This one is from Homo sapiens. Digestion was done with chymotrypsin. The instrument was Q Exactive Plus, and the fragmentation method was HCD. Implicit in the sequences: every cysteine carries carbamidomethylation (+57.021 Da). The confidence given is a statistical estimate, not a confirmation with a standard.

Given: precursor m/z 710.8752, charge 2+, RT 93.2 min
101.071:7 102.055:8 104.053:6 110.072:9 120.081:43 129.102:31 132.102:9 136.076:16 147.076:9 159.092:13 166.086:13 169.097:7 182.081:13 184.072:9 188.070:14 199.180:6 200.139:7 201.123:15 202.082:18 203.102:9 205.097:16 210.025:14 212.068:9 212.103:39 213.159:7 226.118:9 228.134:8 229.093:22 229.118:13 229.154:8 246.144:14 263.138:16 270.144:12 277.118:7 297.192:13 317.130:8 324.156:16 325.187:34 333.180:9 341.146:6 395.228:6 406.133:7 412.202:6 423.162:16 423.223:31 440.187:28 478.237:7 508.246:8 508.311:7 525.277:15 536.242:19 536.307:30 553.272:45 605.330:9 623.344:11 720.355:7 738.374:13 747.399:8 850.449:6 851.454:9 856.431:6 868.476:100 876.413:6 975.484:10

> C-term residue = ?
Leucine or isoleucine (L/I).

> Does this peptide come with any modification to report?
No modification to report.

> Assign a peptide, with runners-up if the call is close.
1. NNPNIPPEVISNL, 99%

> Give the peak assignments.
102.055: imm E | 132.102: y1 | 212.068: b2-NH3 | 228.134: y2-H2O | 229.093: b2 | 229.118: y2-NH3 | 246.144: y2 | 324.156: internal PPE | 325.187: internal PNI | 333.180: y3 | 423.162: b4-NH3 | 423.223: internal PPEV | 440.187: b4 | 525.277: a5 | 536.242: b5-NH3 | 536.307: internal PPEVI | 553.272: b5 | 851.454: y8-NH3 | 868.476: y8 | 876.413: b8 | 975.484: b9

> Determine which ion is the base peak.
The ion observed at m/z 868.476 is y8. It represents the last 8 residues (PPEVISNL), charge 1+.

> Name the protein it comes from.
Myelin expression factor 2 (MYEF2, Q9P2K5), residues 214 to 226.

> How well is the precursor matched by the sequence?
Compared with the calculated m/z (710.8752), the error amounts to 0.0 ppm.